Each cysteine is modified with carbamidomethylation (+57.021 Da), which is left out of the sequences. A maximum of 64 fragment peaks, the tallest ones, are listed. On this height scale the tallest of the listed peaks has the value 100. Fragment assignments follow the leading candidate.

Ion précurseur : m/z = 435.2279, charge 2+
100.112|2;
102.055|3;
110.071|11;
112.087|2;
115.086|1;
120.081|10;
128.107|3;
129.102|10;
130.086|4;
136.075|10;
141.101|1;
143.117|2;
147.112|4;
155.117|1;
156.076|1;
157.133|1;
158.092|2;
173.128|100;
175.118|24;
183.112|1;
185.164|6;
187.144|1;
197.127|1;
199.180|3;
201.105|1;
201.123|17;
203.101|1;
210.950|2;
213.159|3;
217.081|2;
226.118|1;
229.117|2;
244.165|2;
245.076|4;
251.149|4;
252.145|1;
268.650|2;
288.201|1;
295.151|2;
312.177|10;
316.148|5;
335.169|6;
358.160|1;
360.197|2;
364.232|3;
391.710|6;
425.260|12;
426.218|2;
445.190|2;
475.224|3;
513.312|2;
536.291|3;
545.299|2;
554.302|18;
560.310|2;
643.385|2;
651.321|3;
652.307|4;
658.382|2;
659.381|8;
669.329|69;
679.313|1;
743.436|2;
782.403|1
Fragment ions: a2 (173.128), y5 (669.329), y1 (175.118), y4 (554.302), b2 (201.123), y3 (425.260), immonium H (110.071), y2 (312.177), y5²⁺ (335.169), y6²⁺ (391.710), b3 (316.148), int LH (251.149), int DE (245.076), y5-NH3 (652.307), y4-H2O (536.291), immonium E (102.055), y5-H2O (651.321), y4-H2O²⁺ (268.650), int LD (229.117), b4 (445.190), y1-NH3 (158.092), int DE-CO (217.081), prec-H2O²⁺ (426.218), y2-NH3 (295.151), immonium R-NH3 (112.087), int LDE (358.160), b2-H2O (183.112)
Suggested sequence: SLDELHR
P(correct): 99%
Other candidates: none
Modified residues: none
Chemical formula: C36H60N12O13
Calculated mass: 868.4403 Da
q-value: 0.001
Measured neutral mass: 868.441 Da
Termini: one end was not made by the enzyme
Order not fixed by the main ion series: none

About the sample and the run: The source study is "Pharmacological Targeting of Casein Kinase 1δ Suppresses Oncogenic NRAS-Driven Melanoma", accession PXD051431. The biological source of the sample is Homo sapiens. The study asks how oncogenic NRAS Q61 mutants are stabilised in melanoma and identifies CK1δ and the deubiquitinase USP46 as regulators. Tandem affinity purification coupled to mass spectrometry was used to find interactors of FLAG-S-tagged NRAS Q61R and USP46, compared with an empty vector control, in melanoma cells. Sample conditions: material: cells; treatment: bait: FLAG-S-USP46; extract: tandem affinity purification (anti-FLAG then S-protein). Digested with trypsin. Instrument: Q Exactive, HCD.